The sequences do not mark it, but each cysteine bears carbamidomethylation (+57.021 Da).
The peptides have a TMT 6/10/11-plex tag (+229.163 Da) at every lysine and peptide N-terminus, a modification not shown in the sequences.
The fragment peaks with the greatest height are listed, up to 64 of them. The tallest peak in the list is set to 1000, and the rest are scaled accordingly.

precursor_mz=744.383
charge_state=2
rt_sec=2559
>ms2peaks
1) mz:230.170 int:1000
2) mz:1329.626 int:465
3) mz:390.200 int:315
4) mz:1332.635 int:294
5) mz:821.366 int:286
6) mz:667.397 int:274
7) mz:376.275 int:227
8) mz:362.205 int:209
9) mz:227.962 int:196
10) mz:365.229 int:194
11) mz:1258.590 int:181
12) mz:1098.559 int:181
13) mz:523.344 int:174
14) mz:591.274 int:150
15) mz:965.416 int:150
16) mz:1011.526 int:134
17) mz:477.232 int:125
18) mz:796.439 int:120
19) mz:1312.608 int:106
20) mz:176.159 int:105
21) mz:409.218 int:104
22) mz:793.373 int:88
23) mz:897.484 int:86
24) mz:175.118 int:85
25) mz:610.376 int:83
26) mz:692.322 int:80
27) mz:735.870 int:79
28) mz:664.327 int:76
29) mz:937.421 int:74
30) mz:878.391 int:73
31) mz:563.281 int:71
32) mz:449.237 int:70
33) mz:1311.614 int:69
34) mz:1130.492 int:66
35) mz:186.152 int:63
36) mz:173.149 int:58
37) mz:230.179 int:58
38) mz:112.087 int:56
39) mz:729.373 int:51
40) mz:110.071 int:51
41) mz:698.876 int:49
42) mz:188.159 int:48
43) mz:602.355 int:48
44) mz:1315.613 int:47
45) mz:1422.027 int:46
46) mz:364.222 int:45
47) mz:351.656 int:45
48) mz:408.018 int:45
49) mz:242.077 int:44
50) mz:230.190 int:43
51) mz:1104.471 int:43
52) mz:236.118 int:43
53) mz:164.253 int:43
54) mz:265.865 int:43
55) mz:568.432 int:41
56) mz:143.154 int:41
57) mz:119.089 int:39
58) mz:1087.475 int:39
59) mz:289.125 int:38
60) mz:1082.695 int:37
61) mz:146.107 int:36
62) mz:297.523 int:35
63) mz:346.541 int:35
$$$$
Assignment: CSNTEGSFK
Chance of being right: 0.99
Competing matches: none in contention
Modified residues: only the fixed ones; Elemental formula: C57[13C]8H104N14[15N]2O21S; Theoretical neutral mass: 1486.7492 Da; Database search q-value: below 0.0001; Measured neutral mass: 1486.751 Da; Order not shown by the fragments: none
Peaks accounted for: 230.17 = tag ion | 362.21 = a1 | 376.28 = y1 | 390.20 = b1 | 449.24 = a2 | 477.23 = b2 | 523.34 = y2 | 563.28 = a3 | 591.27 = b3 | 610.38 = y3 | 664.33 = a4 | 667.40 = y4 | 692.32 = b4 | 735.87 = prec-NH3²⁺ | 793.37 = a5 | 796.44 = y5 | 821.37 = b5 | 878.39 = b6 | 897.48 = y6 | 937.42 = a7 | 965.42 = b7 | 1011.53 = y7 | 1098.56 = y8

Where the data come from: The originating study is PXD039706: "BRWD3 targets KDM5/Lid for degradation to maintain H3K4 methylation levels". Species: Drosophila melanogaster. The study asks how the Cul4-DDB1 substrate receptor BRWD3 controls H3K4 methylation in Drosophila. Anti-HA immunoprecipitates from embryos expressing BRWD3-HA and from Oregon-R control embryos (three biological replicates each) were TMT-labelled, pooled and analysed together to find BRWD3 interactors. Sample details: material: embryos; time: 18-24 h after egg laying; extract: anti-HA immunoprecipitation; mixed conditions: BRWD3-HA IP and Oregon-R control IP, 3 replicates each. The digest was prepared with trypsin. How were the spectra acquired? On Orbitrap Fusion, using HCD.